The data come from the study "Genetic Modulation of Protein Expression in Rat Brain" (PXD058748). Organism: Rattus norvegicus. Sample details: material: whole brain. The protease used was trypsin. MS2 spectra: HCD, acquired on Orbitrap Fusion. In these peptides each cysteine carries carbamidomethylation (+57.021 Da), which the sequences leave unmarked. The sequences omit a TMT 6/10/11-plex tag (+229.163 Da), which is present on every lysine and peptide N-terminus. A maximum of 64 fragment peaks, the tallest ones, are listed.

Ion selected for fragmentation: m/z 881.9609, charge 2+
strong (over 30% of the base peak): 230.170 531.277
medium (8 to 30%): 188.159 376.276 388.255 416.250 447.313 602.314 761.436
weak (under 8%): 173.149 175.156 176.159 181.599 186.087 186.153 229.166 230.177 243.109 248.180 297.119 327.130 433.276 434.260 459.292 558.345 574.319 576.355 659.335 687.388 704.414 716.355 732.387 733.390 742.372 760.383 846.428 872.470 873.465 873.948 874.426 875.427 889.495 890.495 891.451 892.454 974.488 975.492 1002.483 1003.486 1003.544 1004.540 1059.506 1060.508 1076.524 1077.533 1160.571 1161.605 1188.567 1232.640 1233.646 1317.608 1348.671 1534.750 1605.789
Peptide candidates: {"WDAGTNQGQEAK": "confident, 99%"}
Modifications: only the fixed ones | Calculated mass: 1761.9052 Da | Error: +1.2 ppm | Backbone bonds with an ion: 11 of 11 | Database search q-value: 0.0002 | Observed mass: 1761.907 Da | Order not fixed by the main ion series: none
Matched peaks:
186.087 internal QG
230.170 cleaved tag
243.109 internal NQ
376.276 y1
388.255 a1
416.250 b1
447.313 y2
531.277 b2
558.345 y3-18
574.319 a3
576.355 y3
602.314 b3
659.335 b4
687.388 y4-17
704.414 y4
732.387 a5
742.372 b5-18
760.383 b5
761.436 y5
846.428 a6
872.470 y6-17
874.426 b6
889.495 y6
890.495 y6 M+1
974.488 a7
1002.483 b7
1003.486 b7 M+1
1003.544 y7
1004.540 y7 M+1
1059.506 b8
1161.605 y9
1232.640 y10